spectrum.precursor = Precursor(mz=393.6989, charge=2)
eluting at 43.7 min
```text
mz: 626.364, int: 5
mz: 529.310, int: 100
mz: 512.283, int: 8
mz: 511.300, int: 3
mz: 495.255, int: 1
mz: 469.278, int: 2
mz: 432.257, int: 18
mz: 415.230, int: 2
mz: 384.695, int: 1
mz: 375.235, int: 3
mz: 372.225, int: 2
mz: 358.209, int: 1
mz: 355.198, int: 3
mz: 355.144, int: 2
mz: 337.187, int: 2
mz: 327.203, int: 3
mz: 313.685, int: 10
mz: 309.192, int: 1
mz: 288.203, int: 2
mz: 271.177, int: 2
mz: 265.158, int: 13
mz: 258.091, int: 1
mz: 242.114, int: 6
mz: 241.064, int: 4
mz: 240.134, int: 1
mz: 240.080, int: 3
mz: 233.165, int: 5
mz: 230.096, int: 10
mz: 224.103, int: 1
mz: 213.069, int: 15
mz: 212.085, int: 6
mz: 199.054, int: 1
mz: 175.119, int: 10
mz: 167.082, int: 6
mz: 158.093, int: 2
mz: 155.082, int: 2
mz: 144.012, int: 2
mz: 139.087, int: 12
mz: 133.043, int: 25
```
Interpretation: C(cam)PPGSLR, 0.99
PTMs: carbamidomethylation on C1; Formula: C32H55N11O10S; Precursor mass error: -2.7 ppm; Intensity explained: 79%; Cleavages seen: 6 of 6; Source protein: Cartilage intermediate layer protein 1 (CILP, O75339); Position in protein: 139-145; Neutral mass: 785.383 Da; Residues whose order the peaks leave open: none
Annotated peaks:
```text
mz: 626.364, int: 5 y(6)
mz: 529.310, int: 100 y(5)
mz: 512.283, int: 8 y(5)-NH3
mz: 511.300, int: 3 y(5)-H2O
mz: 495.255, int: 1 unknown
mz: 469.278, int: 2 unknown
mz: 432.257, int: 18 y(4)
mz: 415.230, int: 2 y(4)-NH3
mz: 384.695, int: 1 precursor-H2O^2+
mz: 375.235, int: 3 y(3)
mz: 372.225, int: 2 unknown
mz: 358.209, int: 1 y(3)-NH3
mz: 355.198, int: 3 PGSL internal
mz: 355.144, int: 2 b(3)
mz: 337.187, int: 2 unknown
mz: 327.203, int: 3 unknown
mz: 313.685, int: 10 y(6)^2+
mz: 309.192, int: 1 unknown
mz: 288.203, int: 2 y(2)
mz: 271.177, int: 2 y(2)-NH3
mz: 265.158, int: 13 y(5)^2+
mz: 258.091, int: 1 b(2)
mz: 242.114, int: 6 PGS internal
mz: 241.064, int: 4 unknown
mz: 240.134, int: 1 unknown
mz: 240.080, int: 3 b(2)-H2O
mz: 233.165, int: 5 unknown
mz: 230.096, int: 10 a(2)
mz: 224.103, int: 1 PGS-H2O internal
mz: 213.069, int: 15 unknown
mz: 212.085, int: 6 unknown
mz: 199.054, int: 1 unknown
mz: 175.119, int: 10 y(1)
mz: 167.082, int: 6 unknown
mz: 158.093, int: 2 y(1)-NH3
mz: 155.082, int: 2 PG internal
mz: 144.012, int: 2 unknown
mz: 139.087, int: 12 unknown
mz: 133.043, int: 25 a(1)
```

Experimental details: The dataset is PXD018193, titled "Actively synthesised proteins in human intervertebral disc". The biological source of the sample is Homo sapiens. Conditions of this sample: material: annulus fibrosus; treatment: ex vivo explant culture with heavy arginine and lysine in hypoxia (1% oxygen); time: 7 days; medium: arginine- and lysine-free alpha-MEM with 10% dialysed FBS, Arg6 and Lys4. For digestion, trypsin was used. Which instrument and fragmentation? Orbitrap Fusion Lumos and HCD.